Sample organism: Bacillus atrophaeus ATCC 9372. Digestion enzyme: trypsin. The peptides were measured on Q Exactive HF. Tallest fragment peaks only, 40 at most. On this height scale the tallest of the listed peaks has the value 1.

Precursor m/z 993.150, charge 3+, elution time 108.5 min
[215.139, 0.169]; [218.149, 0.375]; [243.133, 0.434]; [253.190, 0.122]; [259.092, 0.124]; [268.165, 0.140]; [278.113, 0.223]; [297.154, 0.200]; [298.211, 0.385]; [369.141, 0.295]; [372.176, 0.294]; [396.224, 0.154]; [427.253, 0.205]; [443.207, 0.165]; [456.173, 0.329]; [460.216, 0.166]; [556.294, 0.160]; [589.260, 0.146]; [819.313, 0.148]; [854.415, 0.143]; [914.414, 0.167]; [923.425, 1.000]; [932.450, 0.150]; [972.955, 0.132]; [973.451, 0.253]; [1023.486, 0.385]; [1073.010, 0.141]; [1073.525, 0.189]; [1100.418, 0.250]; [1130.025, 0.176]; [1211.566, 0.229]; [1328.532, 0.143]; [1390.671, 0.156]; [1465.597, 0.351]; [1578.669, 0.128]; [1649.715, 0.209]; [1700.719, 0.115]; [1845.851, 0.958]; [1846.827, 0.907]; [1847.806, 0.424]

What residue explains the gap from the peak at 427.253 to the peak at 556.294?
The match is glutamate (E): gap 129.041, residue mass 129.043.

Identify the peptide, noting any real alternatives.
ALIEEYNVTVPVAIHLDHGSSFESC(+47.98)AK, strong

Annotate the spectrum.
y2 = 218.149, y3 = 369.141, y4 = 456.173, y7 = 819.313, y10 = 1100.418, y12 = 1328.532, y13 = 1465.597, y14 = 1578.669, y15 = 1649.715, y17 = 1845.851, y17++ = 923.425, y18++ = 972.955, y19++ = 1023.486, y20++ = 1073.010, y21++ = 1130.025, y22++ = 1211.566, b3 = 298.211, b4 = 427.253, b5 = 556.294, y17-H2O++ = 914.414, internal-IE-CO = 215.139, internal-IE = 243.133, internal-EE = 259.092, internal-PVA = 268.165, internal-YN = 278.113, internal-IEE = 372.176, y18++ 13C = 973.451

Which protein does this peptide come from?
Fructose-bisphosphate aldolase (BATR1942_16520, A0ABN3ZGP5), residues 69 to 95.